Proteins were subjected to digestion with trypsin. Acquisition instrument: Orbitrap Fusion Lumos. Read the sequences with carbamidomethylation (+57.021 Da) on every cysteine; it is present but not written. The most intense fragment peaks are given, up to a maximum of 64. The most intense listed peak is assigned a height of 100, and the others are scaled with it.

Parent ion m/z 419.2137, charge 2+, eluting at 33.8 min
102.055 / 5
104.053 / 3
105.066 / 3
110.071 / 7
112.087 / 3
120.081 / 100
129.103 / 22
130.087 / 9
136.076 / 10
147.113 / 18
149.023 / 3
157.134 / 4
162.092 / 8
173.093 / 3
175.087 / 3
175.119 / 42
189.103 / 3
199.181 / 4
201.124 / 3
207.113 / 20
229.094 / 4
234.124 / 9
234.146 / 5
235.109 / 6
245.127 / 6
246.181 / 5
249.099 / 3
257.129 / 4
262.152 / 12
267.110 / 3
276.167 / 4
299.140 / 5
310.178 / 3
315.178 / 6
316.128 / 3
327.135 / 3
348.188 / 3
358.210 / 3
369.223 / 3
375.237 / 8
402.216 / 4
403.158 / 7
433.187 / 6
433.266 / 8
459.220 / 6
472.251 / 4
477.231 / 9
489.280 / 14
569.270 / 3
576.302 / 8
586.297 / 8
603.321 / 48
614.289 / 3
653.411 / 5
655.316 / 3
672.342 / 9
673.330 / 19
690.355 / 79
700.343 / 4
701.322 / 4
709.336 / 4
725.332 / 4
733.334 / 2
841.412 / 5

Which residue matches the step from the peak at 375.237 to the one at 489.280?
The gap equals 114.043 and corresponds to asparagine (N), which has a residue mass of 114.043.

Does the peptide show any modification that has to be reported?
No modification to report.

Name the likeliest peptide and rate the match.
FSNNLSR
Probability: 99%
Also possible: none in contention

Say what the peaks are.
175.119 = y1; 262.152 = y2; 375.237 = y3; 489.280 = y4; 603.321 = y5; 690.355 = y6; 235.109 = b2; 245.127 = y2-NH3; 358.210 = y3-NH3; 472.251 = y4-NH3; 586.297 = y5-NH3; 672.342 = y6-H2O; 673.330 = y6-NH3; 207.113 = a2; 201.124 = internal-LS; 229.094 = internal-NN; 316.128 = internal-SNN; 112.087 = R-NH3 immonium; 120.081 = F immonium